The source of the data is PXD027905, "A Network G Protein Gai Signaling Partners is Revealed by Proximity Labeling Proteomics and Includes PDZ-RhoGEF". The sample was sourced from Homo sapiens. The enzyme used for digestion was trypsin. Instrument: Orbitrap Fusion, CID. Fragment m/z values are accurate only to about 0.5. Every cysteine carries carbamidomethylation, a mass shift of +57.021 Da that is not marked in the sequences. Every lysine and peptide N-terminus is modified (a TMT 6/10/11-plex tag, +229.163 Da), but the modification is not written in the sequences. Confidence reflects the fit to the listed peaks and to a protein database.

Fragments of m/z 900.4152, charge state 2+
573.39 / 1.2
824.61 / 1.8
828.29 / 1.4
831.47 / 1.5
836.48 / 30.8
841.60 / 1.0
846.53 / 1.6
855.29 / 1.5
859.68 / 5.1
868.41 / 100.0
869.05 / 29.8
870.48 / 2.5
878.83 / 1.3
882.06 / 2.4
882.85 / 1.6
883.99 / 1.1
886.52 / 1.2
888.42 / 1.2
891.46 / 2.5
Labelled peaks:
- 891.46: precursor-H2O(2+)
ID: M(+15.99)GQMAMGGAM(+15.99)GINNR 15% or MGQM(+15.99)AMGGAM(+15.99)GINNR 15% or MGQMAM(+15.99)GGAM(+15.99)GINNR 10% or M(+15.99)GQMAM(+15.99)GGAMGINNR 5%
Too few site-determining ions to place the modification firmly.
Neutral mass: 1798.816 Da